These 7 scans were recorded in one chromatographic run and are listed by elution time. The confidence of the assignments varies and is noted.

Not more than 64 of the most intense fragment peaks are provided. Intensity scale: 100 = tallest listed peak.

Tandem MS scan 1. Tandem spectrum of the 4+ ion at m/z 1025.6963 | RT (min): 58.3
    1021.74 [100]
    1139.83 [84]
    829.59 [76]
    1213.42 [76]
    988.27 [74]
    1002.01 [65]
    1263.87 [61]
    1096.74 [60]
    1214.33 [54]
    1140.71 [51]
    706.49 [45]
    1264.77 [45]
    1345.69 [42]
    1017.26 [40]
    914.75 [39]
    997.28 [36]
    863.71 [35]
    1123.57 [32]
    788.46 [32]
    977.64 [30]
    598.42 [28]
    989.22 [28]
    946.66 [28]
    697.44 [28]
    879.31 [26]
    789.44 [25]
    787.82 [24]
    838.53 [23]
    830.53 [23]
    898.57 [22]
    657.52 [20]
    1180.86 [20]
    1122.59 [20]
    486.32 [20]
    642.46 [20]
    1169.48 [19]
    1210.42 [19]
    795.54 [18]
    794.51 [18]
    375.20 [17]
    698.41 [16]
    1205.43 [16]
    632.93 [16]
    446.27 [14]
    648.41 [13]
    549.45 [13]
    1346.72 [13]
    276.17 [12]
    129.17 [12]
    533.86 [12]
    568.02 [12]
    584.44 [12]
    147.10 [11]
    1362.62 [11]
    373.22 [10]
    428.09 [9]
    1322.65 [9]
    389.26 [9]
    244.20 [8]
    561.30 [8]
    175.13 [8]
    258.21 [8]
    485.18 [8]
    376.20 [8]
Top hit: RTDSTHS[Phospho]SNESEYTFSSEFAETEDIAPRTEEPIEK 45%; RTDSTHSS[Phospho]NESEYTFSSEFAETEDIAPRTEEPIEK 30%; RTDSTHSSNES[Phospho]EYTFSSEFAETEDIAPRTEEPIEK 10%; RT[Phospho]DSTHSSNESEYTFSSEFAETEDIAPRTEEPIEK 5%
Peak identities for the leading candidate:
    1021.74 [100] "n/a"
    1139.83 [84] "y(20) 2+"
    829.59 [76] "n/a"
    1213.42 [76] "y(21) 2+"
    988.27 [74] "y(17) 2+"
    1002.01 [65] "n/a"
    1263.87 [61] "y(22) 2+"
    1096.74 [60] "n/a"
    1214.33 [54] "n/a"
    1140.71 [51] "n/a"
    706.49 [45] "b(12) 2+"
    1264.77 [45] "n/a"
    1345.69 [42] "n/a"
    1017.26 [40] "n/a"
    914.75 [39] "y(16) 2+"
    997.28 [36] "n/a"
    863.71 [35] "n/a"
    1123.57 [32] "b(20)-H3PO4 2+"
    788.46 [32] "n/a"
    977.64 [30] "n/a"
    598.42 [28] "b(10) 2+ or y(5)-NH3"
    989.22 [28] "n/a"
    946.66 [28] "n/a"
    697.44 [28] "n/a"
    879.31 [26] "n/a"
    789.44 [25] "n/a"
    787.82 [24] "b(13) 2+"
    838.53 [23] "b(14) 2+"
    830.53 [23] "n/a"
    898.57 [22] "n/a"
    657.52 [20] "b(12)-H3PO4 2+"
    1180.86 [20] "y(30) 3+"
    1122.59 [20] "n/a"
    486.32 [20] "y(4)"
    642.46 [20] "n/a"
    1169.48 [19] "y(10)"
    1210.42 [19] "n/a"
    795.54 [18] "n/a"
    794.51 [18] "n/a"
    375.20 [17] "n/a"
    698.41 [16] "n/a"
    1205.43 [16] "n/a"
    632.93 [16] "n/a"
    446.27 [14] "n/a"
    648.41 [13] "n/a"
    549.45 [13] "b(10)-H3PO4 2+"
    1346.72 [13] "n/a"
    276.17 [12] "y(2)"
    129.17 [12] "a(1) or y(1)-H2O"
    533.86 [12] "b(9) 2+"
    568.02 [12] "n/a"
    584.44 [12] "n/a"
    147.10 [11] "y(1)"
    1362.62 [11] "n/a"
    373.22 [10] "b(3)"
    428.09 [9] "n/a"
    1322.65 [9] "n/a"
    389.26 [9] "y(3)"
    244.20 [8] "n/a"
    561.30 [8] "b(5)"
    175.13 [8] "n/a"
    258.21 [8] "n/a"
    485.18 [8] "b(9)-H3PO4 2+"
    376.20 [8] "n/a"

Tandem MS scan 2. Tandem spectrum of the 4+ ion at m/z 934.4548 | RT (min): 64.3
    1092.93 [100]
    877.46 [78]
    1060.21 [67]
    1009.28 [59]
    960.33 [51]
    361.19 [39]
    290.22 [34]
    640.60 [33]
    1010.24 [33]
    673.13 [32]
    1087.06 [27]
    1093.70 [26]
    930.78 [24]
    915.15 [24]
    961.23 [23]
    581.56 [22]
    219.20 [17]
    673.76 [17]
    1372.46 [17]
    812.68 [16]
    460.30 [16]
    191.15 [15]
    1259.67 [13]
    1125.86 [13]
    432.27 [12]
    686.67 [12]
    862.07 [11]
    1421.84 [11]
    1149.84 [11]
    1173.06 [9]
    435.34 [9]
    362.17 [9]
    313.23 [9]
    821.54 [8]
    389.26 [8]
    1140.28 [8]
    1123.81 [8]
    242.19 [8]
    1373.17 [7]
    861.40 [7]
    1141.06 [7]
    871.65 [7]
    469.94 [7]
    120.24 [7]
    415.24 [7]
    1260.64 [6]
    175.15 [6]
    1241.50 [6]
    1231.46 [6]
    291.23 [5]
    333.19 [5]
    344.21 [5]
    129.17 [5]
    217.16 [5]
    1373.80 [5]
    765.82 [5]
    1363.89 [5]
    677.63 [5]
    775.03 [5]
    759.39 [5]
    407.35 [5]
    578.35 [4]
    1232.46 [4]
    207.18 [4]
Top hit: AFAAVPTVHPPENSATQPPTPGPAAS[Phospho]PEQLSFRER 70%
Peak identities:
    1092.93 [100] "y(30) 3+ or y(31)-H3PO4 3+"
    877.46 [78] "n/a"
    1060.21 [67] "y(29) 3+ or y(30)-H3PO4 3+"
    1009.28 [59] "y(18) 2+"
    960.33 [51] "y(17) 2+ or y(18)-H3PO4 2+"
    361.19 [39] "b(4)"
    290.22 [34] "b(3)"
    640.60 [33] "y(17) 3+ or y(18)-H3PO4 3+"
    1010.24 [33] "n/a"
    673.13 [32] "y(18) 3+"
    1087.06 [27] "n/a"
    1093.70 [26] "n/a"
    930.78 [24] "n/a"
    915.15 [24] "n/a"
    961.23 [23] "n/a"
    581.56 [22] "y(9) 2+"
    219.20 [17] "b(2)"
    673.76 [17] "n/a"
    1372.46 [17] "y(26)-H3PO4 2+ or y(25) 2+"
    812.68 [16] "n/a"
    460.30 [16] "y(3) or b(5)"
    191.15 [15] "a(2)"
    1259.67 [13] "y(23) 2+"
    1125.86 [13] "y(31) 3+"
    432.27 [12] "a(5)"
    686.67 [12] "n/a"
    862.07 [11] "n/a"
    1421.84 [11] "n/a"
    1149.84 [11] "n/a"
    1173.06 [9] "y(33) 3+"
    435.34 [9] "n/a"
    362.17 [9] "b(4) isotope"
    313.23 [9] "n/a"
    821.54 [8] "n/a"
    389.26 [8] "n/a"
    1140.28 [8] "n/a"
    1123.81 [8] "y(20) 2+"
    242.19 [8] "n/a"
    1373.17 [7] "n/a"
    861.40 [7] "y(15) 2+"
    1141.06 [7] "n/a"
    871.65 [7] "n/a"
    469.94 [7] "n/a"
    120.24 [7] "imm(F)"
    415.24 [7] "n/a"
    1260.64 [6] "n/a"
    175.15 [6] "y(1)"
    1241.50 [6] "n/a"
    1231.46 [6] "n/a"
    291.23 [5] "n/a"
    333.19 [5] "a(4)"
    344.21 [5] "n/a"
    129.17 [5] "n/a"
    217.16 [5] "n/a"
    1373.80 [5] "n/a"
    765.82 [5] "n/a"
    1363.89 [5] "n/a"
    677.63 [5] "n/a"
    775.03 [5] "n/a"
    759.39 [5] "n/a"
    407.35 [5] "n/a"
    578.35 [4] "n/a"
    1232.46 [4] "n/a"
    207.18 [4] "n/a"

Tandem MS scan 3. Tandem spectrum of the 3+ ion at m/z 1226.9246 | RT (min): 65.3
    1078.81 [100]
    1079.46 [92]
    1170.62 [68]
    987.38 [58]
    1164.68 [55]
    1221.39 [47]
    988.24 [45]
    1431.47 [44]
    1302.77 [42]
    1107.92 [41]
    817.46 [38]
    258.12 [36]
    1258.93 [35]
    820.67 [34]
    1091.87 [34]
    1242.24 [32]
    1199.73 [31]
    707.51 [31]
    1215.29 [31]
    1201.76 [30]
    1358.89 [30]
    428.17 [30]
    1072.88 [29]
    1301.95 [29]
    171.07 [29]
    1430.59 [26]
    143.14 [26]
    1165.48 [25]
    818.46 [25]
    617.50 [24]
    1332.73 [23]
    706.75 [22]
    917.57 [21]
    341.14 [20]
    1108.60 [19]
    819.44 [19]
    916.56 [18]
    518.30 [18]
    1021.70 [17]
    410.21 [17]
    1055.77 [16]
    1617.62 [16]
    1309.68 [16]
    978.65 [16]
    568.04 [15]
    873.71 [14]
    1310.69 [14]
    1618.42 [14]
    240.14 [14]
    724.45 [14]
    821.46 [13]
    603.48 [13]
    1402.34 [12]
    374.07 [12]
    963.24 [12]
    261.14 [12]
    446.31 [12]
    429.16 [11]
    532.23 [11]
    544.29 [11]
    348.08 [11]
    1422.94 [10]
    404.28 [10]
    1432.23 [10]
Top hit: unknown

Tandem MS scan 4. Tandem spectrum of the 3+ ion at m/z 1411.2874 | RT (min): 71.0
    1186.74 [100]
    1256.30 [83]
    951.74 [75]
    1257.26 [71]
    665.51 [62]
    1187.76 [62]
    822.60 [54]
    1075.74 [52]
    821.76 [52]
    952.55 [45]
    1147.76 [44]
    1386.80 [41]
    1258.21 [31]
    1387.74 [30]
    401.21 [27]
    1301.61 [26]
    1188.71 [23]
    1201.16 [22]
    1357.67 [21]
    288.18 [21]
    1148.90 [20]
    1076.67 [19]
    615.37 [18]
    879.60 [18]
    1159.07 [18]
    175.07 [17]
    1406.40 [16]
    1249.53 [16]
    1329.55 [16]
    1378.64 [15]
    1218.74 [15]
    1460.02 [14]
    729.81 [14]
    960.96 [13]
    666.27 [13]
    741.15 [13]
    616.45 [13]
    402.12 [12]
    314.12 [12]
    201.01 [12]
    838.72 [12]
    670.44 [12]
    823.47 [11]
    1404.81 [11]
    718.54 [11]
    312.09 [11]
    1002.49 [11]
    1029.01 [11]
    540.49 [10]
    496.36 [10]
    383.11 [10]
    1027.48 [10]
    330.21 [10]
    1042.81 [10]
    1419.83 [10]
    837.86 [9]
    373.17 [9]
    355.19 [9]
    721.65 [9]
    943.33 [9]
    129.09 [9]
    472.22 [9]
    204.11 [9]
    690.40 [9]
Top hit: LSEALAEDGNYSAVGFTYGSDYYDPSEPTEEEEPSKQR picked at isotope +1 90%
Peak identities:
    1186.74 [100] "n/a"
    1256.30 [83] "n/a"
    951.74 [75] "n/a"
    1257.26 [71] "n/a"
    665.51 [62] "y(11) 2+"
    1187.76 [62] "n/a"
    822.60 [54] "n/a"
    1075.74 [52] "n/a"
    821.76 [52] "y(14) 2+"
    952.55 [45] "n/a"
    1147.76 [44] "n/a"
    1386.80 [41] "b(26) 2+"
    1258.21 [31] "n/a"
    1387.74 [30] "n/a"
    401.21 [27] "b(4)"
    1301.61 [26] "y(35) 3+"
    1188.71 [23] "n/a"
    1201.16 [22] "n/a"
    1357.67 [21] "n/a"
    288.18 [21] "n/a"
    1148.90 [20] "n/a"
    1076.67 [19] "n/a"
    615.37 [18] "y(5)"
    879.60 [18] "y(15) 2+"
    1159.07 [18] "n/a"
    175.07 [17] "y(1)"
    1406.40 [16] "y(24) 2+"
    1249.53 [16] "n/a"
    1329.55 [16] "y(11)"
    1378.64 [15] "n/a"
    1218.74 [15] "n/a"
    1460.02 [14] "n/a"
    729.81 [14] "y(12) 2+"
    960.96 [13] "y(16) 2+"
    666.27 [13] "n/a"
    741.15 [13] "n/a"
    616.45 [13] "n/a"
    402.12 [12] "n/a"
    314.12 [12] "n/a"
    201.01 [12] "b(2)"
    838.72 [12] "n/a"
    670.44 [12] "n/a"
    823.47 [11] "n/a"
    1404.81 [11] "n/a"
    718.54 [11] "n/a"
    312.09 [11] "b(3)-H2O"
    1002.49 [11] "y(8)"
    1029.01 [11] "n/a"
    540.49 [10] "n/a"
    496.36 [10] "b(5)-H2O"
    383.11 [10] "b(4)-H2O"
    1027.48 [10] "n/a"
    330.21 [10] "b(3)"
    1042.81 [10] "y(17) 2+"
    1419.83 [10] "n/a"
    837.86 [9] "n/a"
    373.17 [9] "a(4) or y(6) 2+"
    355.19 [9] "n/a"
    721.65 [9] "n/a"
    943.33 [9] "n/a"
    129.09 [9] "n/a"
    472.22 [9] "n/a"
    204.11 [9] "n/a"
    690.40 [9] "n/a"

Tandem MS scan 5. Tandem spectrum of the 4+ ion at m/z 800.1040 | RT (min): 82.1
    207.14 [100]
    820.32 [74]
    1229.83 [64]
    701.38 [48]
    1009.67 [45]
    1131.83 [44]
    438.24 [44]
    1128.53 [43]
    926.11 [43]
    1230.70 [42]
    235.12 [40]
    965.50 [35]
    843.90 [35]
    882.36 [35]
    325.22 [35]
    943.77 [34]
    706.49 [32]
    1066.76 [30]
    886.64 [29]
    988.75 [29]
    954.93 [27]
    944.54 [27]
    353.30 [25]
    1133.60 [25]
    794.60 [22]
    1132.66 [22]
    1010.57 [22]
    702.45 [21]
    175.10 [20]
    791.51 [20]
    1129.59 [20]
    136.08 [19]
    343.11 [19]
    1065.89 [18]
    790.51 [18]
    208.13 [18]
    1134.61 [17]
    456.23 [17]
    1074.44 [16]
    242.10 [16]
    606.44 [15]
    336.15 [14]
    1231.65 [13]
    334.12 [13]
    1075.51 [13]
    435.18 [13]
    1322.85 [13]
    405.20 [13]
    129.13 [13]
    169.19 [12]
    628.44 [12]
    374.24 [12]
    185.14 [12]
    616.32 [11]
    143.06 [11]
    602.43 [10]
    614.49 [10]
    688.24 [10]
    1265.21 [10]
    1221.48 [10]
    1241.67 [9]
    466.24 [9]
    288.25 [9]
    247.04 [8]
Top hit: SFTSMDAPVMIMN[Deamidated]GKDEMHDVEDELAQR 90%
Peak identities:
    207.14 [100] "a(2)"
    820.32 [74] "y(21) 3+"
    1229.83 [64] "y(21) 2+"
    701.38 [48] "n/a"
    1009.67 [45] "y(17) 2+"
    1131.83 [44] "y(19) 2+"
    438.24 [44] "n/a"
    1128.53 [43] "n/a"
    926.11 [43] "y(24) 3+"
    1230.70 [42] "n/a"
    235.12 [40] "b(2)"
    965.50 [35] "n/a"
    843.90 [35] "y(22) 3+"
    882.36 [35] "y(23) 3+"
    325.22 [35] "n/a"
    943.77 [34] "y(16) 2+"
    706.49 [32] "n/a"
    1066.76 [30] "n/a"
    886.64 [29] "y(15) 2+"
    988.75 [29] "y(26) 3+"
    954.93 [27] "y(25) 3+"
    944.54 [27] "n/a"
    353.30 [25] "n/a"
    1133.60 [25] "n/a"
    794.60 [22] "n/a"
    1132.66 [22] "n/a"
    1010.57 [22] "n/a"
    702.45 [21] "n/a"
    175.10 [20] "y(1)"
    791.51 [20] "n/a"
    1129.59 [20] "n/a"
    136.08 [19] "n/a"
    343.11 [19] "n/a"
    1065.89 [18] "y(18) 2+"
    790.51 [18] "n/a"
    208.13 [18] "n/a"
    1134.61 [17] "n/a"
    456.23 [17] "n/a"
    1074.44 [16] "y(9)"
    242.10 [16] "n/a"
    606.44 [15] "y(10) 2+"
    336.15 [14] "b(3)"
    1231.65 [13] "n/a"
    334.12 [13] "n/a"
    1075.51 [13] "y(9) isotope"
    435.18 [13] "n/a"
    1322.85 [13] "y(23) 2+"
    405.20 [13] "b(4)-H2O"
    129.13 [13] "n/a"
    169.19 [12] "n/a"
    628.44 [12] "n/a"
    374.24 [12] "y(3)"
    185.14 [12] "n/a"
    616.32 [11] "y(5)"
    143.06 [11] "n/a"
    602.43 [10] "n/a"
    614.49 [10] "n/a"
    688.24 [10] "n/a"
    1265.21 [10] "y(22) 2+"
    1221.48 [10] "n/a"
    1241.67 [9] "n/a"
    466.24 [9] "n/a"
    288.25 [9] "n/a"
    247.04 [8] "n/a"

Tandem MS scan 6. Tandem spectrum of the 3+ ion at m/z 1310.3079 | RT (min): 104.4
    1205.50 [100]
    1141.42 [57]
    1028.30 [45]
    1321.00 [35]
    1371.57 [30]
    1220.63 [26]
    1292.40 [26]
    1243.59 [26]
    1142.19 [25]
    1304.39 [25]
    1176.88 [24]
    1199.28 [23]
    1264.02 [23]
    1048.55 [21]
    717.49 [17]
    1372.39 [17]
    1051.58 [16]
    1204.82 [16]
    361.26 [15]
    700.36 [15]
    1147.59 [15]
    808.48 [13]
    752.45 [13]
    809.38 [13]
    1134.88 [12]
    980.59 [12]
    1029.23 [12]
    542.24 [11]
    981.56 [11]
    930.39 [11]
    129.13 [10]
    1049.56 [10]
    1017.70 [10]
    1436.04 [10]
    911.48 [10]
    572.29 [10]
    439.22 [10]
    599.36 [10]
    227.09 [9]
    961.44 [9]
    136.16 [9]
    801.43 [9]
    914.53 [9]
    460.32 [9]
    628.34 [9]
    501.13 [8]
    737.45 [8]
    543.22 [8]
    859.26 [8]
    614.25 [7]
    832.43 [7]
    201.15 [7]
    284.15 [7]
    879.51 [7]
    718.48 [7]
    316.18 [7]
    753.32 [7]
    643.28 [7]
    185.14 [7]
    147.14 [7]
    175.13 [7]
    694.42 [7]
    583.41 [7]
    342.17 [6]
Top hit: AEDPEGTTEQETGGSSAPEPLEVIKEVVSEDGTVVTIK picked at isotope +1 85%
Peak identities:
    1205.50 [100] "n/a"
    1141.42 [57] "y(21) 2+"
    1028.30 [45] "y(19) 2+"
    1321.00 [35] "y(26) 2+"
    1371.57 [30] "y(27) 2+"
    1220.63 [26] "y(23) 2+"
    1292.40 [26] "y(25) 2+"
    1243.59 [26] "y(36) 3+"
    1142.19 [25] "n/a"
    1304.39 [25] "n/a"
    1176.88 [24] "y(22) 2+"
    1199.28 [23] "n/a"
    1264.02 [23] "y(24) 2+"
    1048.55 [21] "y(10)"
    717.49 [17] "y(7)"
    1372.39 [17] "n/a"
    1051.58 [16] "n/a"
    1204.82 [16] "n/a"
    361.26 [15] "y(3)"
    700.36 [15] "b(7)"
    1147.59 [15] "y(11)"
    808.48 [13] "n/a"
    752.45 [13] "y(14) 2+"
    809.38 [13] "n/a"
    1134.88 [12] "n/a"
    980.59 [12] "n/a"
    1029.23 [12] "n/a"
    542.24 [11] "b(5)"
    981.56 [11] "n/a"
    930.39 [11] "b(9)"
    129.13 [10] "y(1)-H2O"
    1049.56 [10] "y(10) isotope"
    1017.70 [10] "n/a"
    1436.04 [10] "y(28) 2+"
    911.48 [10] "n/a"
    572.29 [10] "n/a"
    439.22 [10] "n/a"
    599.36 [10] "b(6)"
    227.09 [9] "n/a"
    961.44 [9] "y(9)"
    136.16 [9] "n/a"
    801.43 [9] "b(8)"
    914.53 [9] "n/a"
    460.32 [9] "y(4)"
    628.34 [9] "n/a"
    501.13 [8] "n/a"
    737.45 [8] "n/a"
    543.22 [8] "n/a"
    859.26 [8] "n/a"
    614.25 [7] "n/a"
    832.43 [7] "y(8)"
    201.15 [7] "b(2)"
    284.15 [7] "n/a"
    879.51 [7] "n/a"
    718.48 [7] "y(7) isotope"
    316.18 [7] "b(3)"
    753.32 [7] "n/a"
    643.28 [7] "n/a"
    185.14 [7] "n/a"
    147.14 [7] "y(1)"
    175.13 [7] "n/a"
    694.42 [7] "n/a"
    583.41 [7] "n/a"
    342.17 [6] "n/a"

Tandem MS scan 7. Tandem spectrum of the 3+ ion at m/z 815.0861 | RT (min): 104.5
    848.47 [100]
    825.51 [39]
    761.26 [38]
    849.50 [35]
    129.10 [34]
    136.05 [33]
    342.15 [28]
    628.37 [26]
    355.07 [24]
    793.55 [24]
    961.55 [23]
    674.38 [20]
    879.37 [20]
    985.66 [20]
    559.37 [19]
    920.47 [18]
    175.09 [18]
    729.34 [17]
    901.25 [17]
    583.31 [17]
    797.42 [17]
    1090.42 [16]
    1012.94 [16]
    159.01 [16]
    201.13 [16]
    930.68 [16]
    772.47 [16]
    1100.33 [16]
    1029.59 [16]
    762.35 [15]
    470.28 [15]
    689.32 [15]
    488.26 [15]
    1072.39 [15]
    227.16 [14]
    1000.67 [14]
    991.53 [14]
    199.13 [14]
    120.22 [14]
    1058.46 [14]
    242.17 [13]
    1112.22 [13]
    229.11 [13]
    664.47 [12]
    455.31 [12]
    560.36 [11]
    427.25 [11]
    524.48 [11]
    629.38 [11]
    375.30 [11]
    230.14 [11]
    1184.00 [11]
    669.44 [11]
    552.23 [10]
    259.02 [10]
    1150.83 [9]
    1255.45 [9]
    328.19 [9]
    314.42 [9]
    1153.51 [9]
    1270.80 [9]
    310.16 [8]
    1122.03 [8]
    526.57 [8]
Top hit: LDIIQPLPETCEEISSDALTVR picked at isotope +1 99%
Peak identities:
    848.47 [100] "y(8)"
    825.51 [39] "y(15) 2+"
    761.26 [38] "y(7)"
    849.50 [35] "y(8) isotope"
    129.10 [34] "n/a"
    136.05 [33] "n/a"
    342.15 [28] "b(3)"
    628.37 [26] "n/a"
    355.07 [24] "n/a"
    793.55 [24] "b(7)"
    961.55 [23] "y(9)"
    674.38 [20] "y(6)"
    879.37 [20] "n/a"
    985.66 [20] "y(18)-H2O 2+"
    559.37 [19] "y(5)"
    920.47 [18] "n/a"
    175.09 [18] "y(1)"
    729.34 [17] "n/a"
    901.25 [17] "n/a"
    583.31 [17] "b(5)"
    797.42 [17] "n/a"
    1090.42 [16] "y(10)"
    1012.94 [16] "n/a"
    159.01 [16] "n/a"
    201.13 [16] "a(2)"
    930.68 [16] "y(17) 2+"
    772.47 [16] "n/a"
    1100.33 [16] "n/a"
    1029.59 [16] "n/a"
    762.35 [15] "y(7) isotope"
    470.28 [15] "y(4)-H2O"
    689.32 [15] "n/a"
    488.26 [15] "y(4)"
    1072.39 [15] "n/a"
    227.16 [14] "n/a"
    1000.67 [14] "n/a"
    991.53 [14] "a(9)"
    199.13 [14] "n/a"
    120.22 [14] "n/a"
    1058.46 [14] "n/a"
    242.17 [13] "n/a"
    1112.22 [13] "n/a"
    229.11 [13] "b(2)"
    664.47 [12] "n/a"
    455.31 [12] "b(4)"
    560.36 [11] "n/a"
    427.25 [11] "a(4)"
    524.48 [11] "n/a"
    629.38 [11] "n/a"
    375.30 [11] "y(3)"
    230.14 [11] "n/a"
    1184.00 [11] "n/a"
    669.44 [11] "n/a"
    552.23 [10] "n/a"
    259.02 [10] "n/a"
    1150.83 [9] "n/a"
    1255.45 [9] "n/a"
    328.19 [9] "n/a"
    314.42 [9] "n/a"
    1153.51 [9] "n/a"
    1270.80 [9] "n/a"
    310.16 [8] "n/a"
    1122.03 [8] "n/a"
    526.57 [8] "n/a"

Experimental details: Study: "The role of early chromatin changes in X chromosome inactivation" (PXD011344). The sample was taken from Mus musculus. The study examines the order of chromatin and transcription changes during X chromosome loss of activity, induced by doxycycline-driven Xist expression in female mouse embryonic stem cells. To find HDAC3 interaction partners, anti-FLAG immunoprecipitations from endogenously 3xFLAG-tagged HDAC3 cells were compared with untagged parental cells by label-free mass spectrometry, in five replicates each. Sample conditions: strain: TX1072 female embryonic stem cell line or derived clone; material: embryonic stem cell nuclear extract; extract: anti-FLAG immunoprecipitation, on-bead digest. enzyme=trypsin. Instrument: Orbitrap Fusion; fragmentation: HCD. Fragment tolerance: 0.5 m/z.